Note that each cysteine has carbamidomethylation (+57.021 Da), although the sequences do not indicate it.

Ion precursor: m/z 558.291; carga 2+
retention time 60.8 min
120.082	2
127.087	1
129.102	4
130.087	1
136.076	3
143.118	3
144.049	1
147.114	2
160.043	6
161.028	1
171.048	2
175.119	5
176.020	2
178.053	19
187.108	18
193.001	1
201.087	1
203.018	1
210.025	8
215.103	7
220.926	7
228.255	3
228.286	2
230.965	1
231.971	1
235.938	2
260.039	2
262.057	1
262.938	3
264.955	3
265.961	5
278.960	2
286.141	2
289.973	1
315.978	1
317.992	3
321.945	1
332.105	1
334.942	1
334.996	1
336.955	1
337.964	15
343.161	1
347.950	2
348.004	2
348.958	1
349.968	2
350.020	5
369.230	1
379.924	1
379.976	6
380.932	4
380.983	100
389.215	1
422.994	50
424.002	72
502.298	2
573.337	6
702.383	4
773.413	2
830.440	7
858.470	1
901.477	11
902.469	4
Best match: DVAGAEALVDR
Confidence: 99%
Bond coverage: 8 of 10
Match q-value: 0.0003
Precursor neutral mass: 1114.567 Da
Stretches of unproven order: D1-V2, V9-D10
Matched peaks:
120.082	2 <unassigned>
127.087	1 <unassigned>
129.102	4 <unassigned>
130.087	1 <unassigned>
136.076	3 <unassigned>
143.118	3 <unassigned>
144.049	1 <unassigned>
147.114	2 <unassigned>
160.043	6 <unassigned>
161.028	1 <unassigned>
171.048	2 <unassigned>
175.119	5 <y1>
176.020	2 <unassigned>
178.053	19 <unassigned>
187.108	18 <a2>
193.001	1 <unassigned>
201.087	1 <unassigned>
203.018	1 <unassigned>
210.025	8 <unassigned>
215.103	7 <b2>
220.926	7 <unassigned>
228.255	3 <unassigned>
228.286	2 <unassigned>
230.965	1 <unassigned>
231.971	1 <unassigned>
235.938	2 <unassigned>
260.039	2 <unassigned>
262.057	1 <unassigned>
262.938	3 <unassigned>
264.955	3 <unassigned>
265.961	5 <unassigned>
278.960	2 <unassigned>
286.141	2 <b3>
289.973	1 <unassigned>
315.978	1 <unassigned>
317.992	3 <unassigned>
321.945	1 <unassigned>
332.105	1 <unassigned>
334.942	1 <unassigned>
334.996	1 <unassigned>
336.955	1 <unassigned>
337.964	15 <unassigned>
343.161	1 <b4>
347.950	2 <unassigned>
348.004	2 <unassigned>
348.958	1 <unassigned>
349.968	2 <unassigned>
350.020	5 <unassigned>
369.230	1 <unassigned>
379.924	1 <unassigned>
379.976	6 <unassigned>
380.932	4 <unassigned>
380.983	100 <unassigned>
389.215	1 <y3>
422.994	50 <unassigned>
424.002	72 <unassigned>
502.298	2 <y4>
573.337	6 <y5>
702.383	4 <y6>
773.413	2 <y7>
830.440	7 <y8>
858.470	1 <unassigned>
901.477	11 <y9>
902.469	4 <unassigned>

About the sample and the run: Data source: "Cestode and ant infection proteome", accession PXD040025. Sample: Temnothorax nylanderi. The study asks how the cestode Anomotaenia brevis changes its ant intermediate host Temnothorax nylanderi, which lives longer and changes behaviour and colour when infected. Haemolymph proteomes of infected ants and uninfected ants were compared to find parasite-secreted proteins and shifts in host proteins. Proteolytic enzyme: trypsin. Data were collected with HCD fragmentation on Q Exactive HF.